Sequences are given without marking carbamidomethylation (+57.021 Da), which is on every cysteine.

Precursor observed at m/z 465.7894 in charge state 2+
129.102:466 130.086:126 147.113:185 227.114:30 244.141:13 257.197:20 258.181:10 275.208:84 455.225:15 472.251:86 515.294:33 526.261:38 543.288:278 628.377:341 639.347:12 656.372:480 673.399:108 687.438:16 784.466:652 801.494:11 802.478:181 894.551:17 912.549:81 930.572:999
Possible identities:
1) SRVEAIKK - secure
Formula: C40H75N13O12
Calculated monoisotopic mass: 929.5658 Da
Intensity explained: 91%
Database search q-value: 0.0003
Peaks accounted for:
mz,ion
129.102,y1-H2O
130.086,y1-NH3
147.113,y1
227.114,b2-NH3
244.141,b2
257.197,y2-H2O
258.181,y2-NH3
275.208,y2
455.225,b4-NH3
472.251,b4
515.294,a5
526.261,b5-NH3
543.288,b5
628.377,a6
639.347,b6-NH3
656.372,b6
687.438,y6
784.466,b7
930.572,prec

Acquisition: Proteins were subjected to digestion with trypsin. Instrument for these spectra: Orbitrap Exploris 480.